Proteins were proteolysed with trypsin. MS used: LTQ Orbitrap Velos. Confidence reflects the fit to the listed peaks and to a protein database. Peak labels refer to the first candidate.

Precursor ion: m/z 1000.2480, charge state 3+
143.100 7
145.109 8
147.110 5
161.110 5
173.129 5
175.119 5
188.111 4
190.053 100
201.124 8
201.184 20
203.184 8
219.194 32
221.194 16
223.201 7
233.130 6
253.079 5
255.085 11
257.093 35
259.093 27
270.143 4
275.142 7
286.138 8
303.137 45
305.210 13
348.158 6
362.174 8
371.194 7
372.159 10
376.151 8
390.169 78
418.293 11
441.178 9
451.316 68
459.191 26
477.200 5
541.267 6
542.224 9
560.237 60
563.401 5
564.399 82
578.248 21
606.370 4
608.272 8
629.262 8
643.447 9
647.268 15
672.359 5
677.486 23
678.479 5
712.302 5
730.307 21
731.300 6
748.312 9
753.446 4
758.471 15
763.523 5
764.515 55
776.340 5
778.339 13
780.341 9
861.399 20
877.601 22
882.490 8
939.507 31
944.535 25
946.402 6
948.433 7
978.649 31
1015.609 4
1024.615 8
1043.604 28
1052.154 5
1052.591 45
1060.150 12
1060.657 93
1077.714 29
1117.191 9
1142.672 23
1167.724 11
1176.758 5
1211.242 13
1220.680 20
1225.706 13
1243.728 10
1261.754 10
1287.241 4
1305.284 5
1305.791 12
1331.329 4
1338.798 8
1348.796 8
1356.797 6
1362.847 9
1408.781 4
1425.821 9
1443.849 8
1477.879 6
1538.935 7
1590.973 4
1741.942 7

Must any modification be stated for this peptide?
Yes, report acetylation on the N-terminus, oxidation on M1, an iTRAQ 8-plex tag on K10 and an iTRAQ 8-plex tag on K22.

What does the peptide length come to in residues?
A total of 22 residues.

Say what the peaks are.
internal-LS-CO 173.129; b1 190.053; internal-LS 201.124; a2 275.142; internal-LDG 286.138; b2 303.137; intact tag 305.210; a3 362.174; b3-H2O 372.159; b3 390.169; y1 451.316; b4-H2O 459.191; b4 477.200; b5-H2O 560.237; y2 564.399; b5 578.248; internal-IPK[iTRAQ8plex] 643.447; b6-H2O 647.268; y3 677.486; b7-H2O 748.312; internal-PK[iTRAQ8plex]LD 758.471; y4 764.515; b8-H2O 861.399; y5 877.601; internal-PK[iTRAQ8plex]LDGE 944.535; y6 978.649; y14-NH3^2 1052.154; y14^2 1060.657; y7 1077.714; y15^2 1117.191; y16^2 1167.724; y17^2 1211.242; y18^2 1261.754; y19^2 1305.284; y19^2 isotope 1305.791; y20^2 1348.796; y10 1362.847; y11 1477.879; y12 1590.973

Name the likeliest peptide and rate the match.
[Acetyl]-M[Oxidation]LSSTSTIPK[iTRAQ8plex]LDGEVVTLSIIK[iTRAQ8plex]
Probability: 99%

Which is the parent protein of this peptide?
Uncharacterized protein (PTTT1_LOCUS10412, A0A8J9TGJ5), residues 1 to 22.